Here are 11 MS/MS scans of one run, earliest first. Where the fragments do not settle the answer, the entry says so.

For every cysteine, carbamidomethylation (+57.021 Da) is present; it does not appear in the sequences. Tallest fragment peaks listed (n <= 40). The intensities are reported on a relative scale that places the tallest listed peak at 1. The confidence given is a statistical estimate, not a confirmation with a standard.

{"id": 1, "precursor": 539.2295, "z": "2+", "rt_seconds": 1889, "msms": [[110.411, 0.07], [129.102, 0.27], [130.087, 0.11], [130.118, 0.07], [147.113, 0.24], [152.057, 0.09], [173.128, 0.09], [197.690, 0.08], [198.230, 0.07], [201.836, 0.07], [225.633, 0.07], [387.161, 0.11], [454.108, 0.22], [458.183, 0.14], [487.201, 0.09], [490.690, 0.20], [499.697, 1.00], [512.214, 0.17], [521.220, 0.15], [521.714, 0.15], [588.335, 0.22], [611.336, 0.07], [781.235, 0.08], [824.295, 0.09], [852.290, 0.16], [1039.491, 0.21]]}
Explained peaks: none made
Match: none found

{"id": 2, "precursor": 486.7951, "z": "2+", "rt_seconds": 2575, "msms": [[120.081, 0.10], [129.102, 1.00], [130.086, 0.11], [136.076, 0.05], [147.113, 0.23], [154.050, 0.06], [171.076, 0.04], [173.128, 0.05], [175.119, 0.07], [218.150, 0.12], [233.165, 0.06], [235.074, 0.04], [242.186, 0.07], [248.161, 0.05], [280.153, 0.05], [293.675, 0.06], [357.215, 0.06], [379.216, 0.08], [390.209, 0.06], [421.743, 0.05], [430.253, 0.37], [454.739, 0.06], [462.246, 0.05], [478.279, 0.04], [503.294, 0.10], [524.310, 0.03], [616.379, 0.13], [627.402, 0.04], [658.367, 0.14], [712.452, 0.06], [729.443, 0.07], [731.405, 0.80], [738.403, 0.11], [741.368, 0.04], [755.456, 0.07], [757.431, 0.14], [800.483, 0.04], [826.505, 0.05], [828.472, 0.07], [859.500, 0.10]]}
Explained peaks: 175.119 = y1+, 390.209 = y3+, 503.294 = y4+, 616.379 = y5+, 731.405 = y6+, 859.500 = y7+, 430.253 = y7++, 242.186 = b2+, 357.215 = b3+, 421.743 = y7-NH3++, 478.279 = prec-NH3++
Match: IKDLLQSR
Est. probability: 95%
Bonds covered: 6 of 7; Order not shown by the fragments: Q6-S7

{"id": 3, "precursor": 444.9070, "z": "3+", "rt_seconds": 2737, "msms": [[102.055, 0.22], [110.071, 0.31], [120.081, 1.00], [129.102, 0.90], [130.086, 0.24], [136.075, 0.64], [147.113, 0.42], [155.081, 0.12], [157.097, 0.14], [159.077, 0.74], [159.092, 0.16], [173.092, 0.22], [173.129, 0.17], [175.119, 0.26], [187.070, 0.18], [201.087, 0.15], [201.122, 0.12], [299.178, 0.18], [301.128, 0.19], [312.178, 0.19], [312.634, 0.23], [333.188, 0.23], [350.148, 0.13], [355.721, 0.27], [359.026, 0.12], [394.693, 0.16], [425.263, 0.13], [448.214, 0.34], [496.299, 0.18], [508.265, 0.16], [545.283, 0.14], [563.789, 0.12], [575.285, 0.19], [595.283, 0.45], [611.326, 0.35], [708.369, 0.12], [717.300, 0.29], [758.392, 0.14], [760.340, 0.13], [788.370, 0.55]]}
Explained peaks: 175.119 = y1+, 333.188 = y3+, 448.214 = y4+, 595.283 = y5+, 708.369 = y6+, 301.128 = b2+, 508.265 = b4-H2O+, 110.071 = H immonium, 120.081 = F immonium, 136.075 = Y immonium
Match: YHKPVLFDSAR
Est. probability: 95%
Bonds covered: 6 of 10; Order not shown by the fragments: Y1-H2, K3-V5, S9-A10

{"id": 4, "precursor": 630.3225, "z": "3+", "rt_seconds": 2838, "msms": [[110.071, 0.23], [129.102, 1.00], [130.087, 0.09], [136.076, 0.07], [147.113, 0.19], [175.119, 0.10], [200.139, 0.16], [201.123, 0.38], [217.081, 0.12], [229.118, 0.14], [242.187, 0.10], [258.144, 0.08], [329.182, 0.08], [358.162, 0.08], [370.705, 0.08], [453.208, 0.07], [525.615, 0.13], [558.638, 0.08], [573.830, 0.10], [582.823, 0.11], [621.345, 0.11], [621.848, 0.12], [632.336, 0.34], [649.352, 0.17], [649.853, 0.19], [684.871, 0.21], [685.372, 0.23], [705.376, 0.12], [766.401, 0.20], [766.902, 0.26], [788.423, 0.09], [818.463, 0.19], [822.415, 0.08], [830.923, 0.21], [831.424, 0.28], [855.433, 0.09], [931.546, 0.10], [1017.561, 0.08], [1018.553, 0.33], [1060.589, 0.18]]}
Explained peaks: 175.119 = y1+, 649.352 = y12++, 684.871 = y13++, 766.401 = y14++, 830.923 = y15++, 229.118 = b2+, 358.162 = b3+, 822.415 = y15-NH3++, 201.123 = a2+, 136.076 = Y immonium, 649.853 = y12++ M+1, 685.372 = y13++ M+1, 766.902 = y14++ M+1, 831.424 = y15++ M+1
Match: DIEYAGGGNDREKIPVR
Est. probability: 90%
Bonds covered: 5 of 16; Order not shown by the fragments: D1-I2, G6-V16
Probable co-eluting peptide: AKEIIATVSAEK/2 at m/z 630.36, with 147.113 = y1+, 200.139 = b2+, 329.182 = b3+, 705.376 = y7+, 818.463 = y8+, 931.546 = y9+, 1060.589 = y10+

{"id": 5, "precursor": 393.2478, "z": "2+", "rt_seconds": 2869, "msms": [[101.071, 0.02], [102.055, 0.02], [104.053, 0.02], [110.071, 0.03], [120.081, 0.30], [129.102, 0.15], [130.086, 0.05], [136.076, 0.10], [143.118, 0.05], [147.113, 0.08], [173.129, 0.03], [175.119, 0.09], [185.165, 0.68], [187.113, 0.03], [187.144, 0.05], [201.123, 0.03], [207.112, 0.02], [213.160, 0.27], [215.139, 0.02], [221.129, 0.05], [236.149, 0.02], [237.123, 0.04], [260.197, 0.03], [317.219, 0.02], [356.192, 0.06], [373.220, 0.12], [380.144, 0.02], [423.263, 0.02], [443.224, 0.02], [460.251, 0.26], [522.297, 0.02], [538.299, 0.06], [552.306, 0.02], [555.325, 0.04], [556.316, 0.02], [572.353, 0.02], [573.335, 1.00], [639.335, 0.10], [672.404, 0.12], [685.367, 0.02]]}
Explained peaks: 175.119 = y1+, 373.220 = y3+, 460.251 = y4+, 573.335 = y5+, 672.404 = y6+, 213.160 = b2+, 356.192 = y3-NH3+, 443.224 = y4-NH3+, 555.325 = y5-H2O+, 185.165 = a2+, 173.129 = internal LS-CO, 201.123 = internal LS
Match: LVLSPTR
Est. probability: 90%
Bonds covered: 5 of 6; Order not shown by the fragments: P5-T6

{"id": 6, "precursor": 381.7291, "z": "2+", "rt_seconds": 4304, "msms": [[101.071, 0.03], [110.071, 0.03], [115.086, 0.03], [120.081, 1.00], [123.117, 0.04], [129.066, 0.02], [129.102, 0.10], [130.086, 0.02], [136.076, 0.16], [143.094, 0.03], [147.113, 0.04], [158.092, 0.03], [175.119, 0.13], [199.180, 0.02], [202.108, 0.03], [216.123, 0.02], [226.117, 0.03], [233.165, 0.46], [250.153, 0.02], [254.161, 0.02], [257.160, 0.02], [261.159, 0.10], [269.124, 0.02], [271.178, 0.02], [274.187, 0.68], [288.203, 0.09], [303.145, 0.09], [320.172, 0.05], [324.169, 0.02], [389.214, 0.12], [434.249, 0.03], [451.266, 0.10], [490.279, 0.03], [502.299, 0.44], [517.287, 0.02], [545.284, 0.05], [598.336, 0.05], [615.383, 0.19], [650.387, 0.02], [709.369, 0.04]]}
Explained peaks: none made
Match: unassigned

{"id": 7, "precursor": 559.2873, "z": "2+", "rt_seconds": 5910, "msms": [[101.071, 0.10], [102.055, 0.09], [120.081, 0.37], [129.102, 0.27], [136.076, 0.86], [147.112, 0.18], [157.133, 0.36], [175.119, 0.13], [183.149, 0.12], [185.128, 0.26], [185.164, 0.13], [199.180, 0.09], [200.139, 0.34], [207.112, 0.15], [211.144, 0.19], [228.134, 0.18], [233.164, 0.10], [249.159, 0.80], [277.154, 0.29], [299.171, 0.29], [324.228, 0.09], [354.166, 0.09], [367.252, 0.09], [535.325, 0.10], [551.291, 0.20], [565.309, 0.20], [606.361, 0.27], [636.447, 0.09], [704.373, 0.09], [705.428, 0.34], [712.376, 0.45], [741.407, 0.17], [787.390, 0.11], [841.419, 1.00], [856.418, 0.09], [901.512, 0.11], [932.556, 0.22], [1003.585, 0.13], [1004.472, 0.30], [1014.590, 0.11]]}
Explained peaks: 175.119 = y1+, 565.309 = y4+, 712.376 = y5+, 841.419 = y6+, 277.154 = b2+, 249.159 = a2+, 200.139 = internal QV-CO, 228.134 = internal QV, 101.071 = Q immonium, 102.055 = E immonium, 120.081 = F immonium, 136.076 = Y immonium
Match: LYEFYQVR
Est. probability: 90%
Bonds covered: 4 of 7; Order not shown by the fragments: L1-Y2, Y5-V7
Probable co-eluting peptide: IANLVAFLQK/2 at m/z 558.84, with 147.112 = y1+, 185.128 = b2+, 299.171 = b3+, 535.325 = y4+, 606.361 = y5+, 705.428 = y6+, 932.556 = y8+

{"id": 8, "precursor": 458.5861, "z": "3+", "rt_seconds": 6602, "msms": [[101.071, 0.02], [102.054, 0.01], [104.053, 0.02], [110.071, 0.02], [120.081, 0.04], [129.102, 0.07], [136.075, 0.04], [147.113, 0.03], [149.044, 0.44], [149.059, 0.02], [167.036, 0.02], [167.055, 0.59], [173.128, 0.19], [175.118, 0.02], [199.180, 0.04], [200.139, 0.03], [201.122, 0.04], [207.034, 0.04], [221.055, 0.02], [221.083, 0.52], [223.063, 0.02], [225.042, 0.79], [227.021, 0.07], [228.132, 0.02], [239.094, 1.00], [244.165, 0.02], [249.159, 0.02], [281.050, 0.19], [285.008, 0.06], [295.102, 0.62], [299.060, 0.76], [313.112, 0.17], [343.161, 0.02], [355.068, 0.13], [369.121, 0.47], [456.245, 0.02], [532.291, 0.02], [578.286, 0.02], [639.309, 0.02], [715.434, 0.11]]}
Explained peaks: none made
Match: no reliable match

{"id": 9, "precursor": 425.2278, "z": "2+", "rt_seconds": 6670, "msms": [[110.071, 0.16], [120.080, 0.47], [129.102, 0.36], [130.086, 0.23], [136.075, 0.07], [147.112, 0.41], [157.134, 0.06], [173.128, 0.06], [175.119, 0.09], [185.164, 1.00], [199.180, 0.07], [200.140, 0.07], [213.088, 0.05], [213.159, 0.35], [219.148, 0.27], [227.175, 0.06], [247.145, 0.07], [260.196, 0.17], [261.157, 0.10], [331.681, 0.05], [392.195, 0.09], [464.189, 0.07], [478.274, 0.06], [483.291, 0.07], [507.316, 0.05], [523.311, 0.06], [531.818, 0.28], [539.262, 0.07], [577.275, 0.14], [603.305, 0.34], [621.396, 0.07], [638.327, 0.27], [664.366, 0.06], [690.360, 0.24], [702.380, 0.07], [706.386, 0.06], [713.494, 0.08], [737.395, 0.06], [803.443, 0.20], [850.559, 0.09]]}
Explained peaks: none made
Match: unassigned

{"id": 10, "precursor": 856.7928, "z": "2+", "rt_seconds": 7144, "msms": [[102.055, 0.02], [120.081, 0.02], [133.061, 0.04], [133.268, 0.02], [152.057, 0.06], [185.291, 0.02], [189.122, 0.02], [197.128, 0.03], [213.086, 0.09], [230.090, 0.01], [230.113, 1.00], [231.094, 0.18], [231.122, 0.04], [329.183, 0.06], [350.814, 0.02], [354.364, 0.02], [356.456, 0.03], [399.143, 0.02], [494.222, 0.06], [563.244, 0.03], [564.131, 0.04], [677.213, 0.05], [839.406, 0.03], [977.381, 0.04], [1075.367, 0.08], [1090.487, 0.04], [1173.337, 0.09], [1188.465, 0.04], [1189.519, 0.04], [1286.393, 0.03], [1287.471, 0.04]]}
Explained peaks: none made
Match: none found

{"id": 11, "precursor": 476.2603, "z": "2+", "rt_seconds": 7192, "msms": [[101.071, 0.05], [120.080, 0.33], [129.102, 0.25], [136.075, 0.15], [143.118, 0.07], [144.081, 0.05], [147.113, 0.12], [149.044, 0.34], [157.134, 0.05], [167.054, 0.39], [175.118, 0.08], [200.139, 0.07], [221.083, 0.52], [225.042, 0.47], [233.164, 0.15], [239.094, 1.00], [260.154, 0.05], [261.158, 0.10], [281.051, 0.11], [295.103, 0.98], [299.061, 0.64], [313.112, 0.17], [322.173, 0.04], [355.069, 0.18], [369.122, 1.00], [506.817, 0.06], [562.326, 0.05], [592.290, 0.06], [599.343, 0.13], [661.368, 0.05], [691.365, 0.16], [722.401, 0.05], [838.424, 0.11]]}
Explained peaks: none made
Match: not identified

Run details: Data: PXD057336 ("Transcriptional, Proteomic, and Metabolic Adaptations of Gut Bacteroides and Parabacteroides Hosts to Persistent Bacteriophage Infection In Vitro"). Pellets and lyophilized supernatants were lysed in SDS/TEAB, reduced with DTT, alkylated with IAA and trypsin-digested on S-Trap columns. 1D nanoLC-MS/MS ran on a 75 cm C18 column with a 140 min gradient on an Orbitrap Exploris 480, top-15 DDA. Digestion protease: trypsin. Acquired on Orbitrap Exploris 480 with HCD.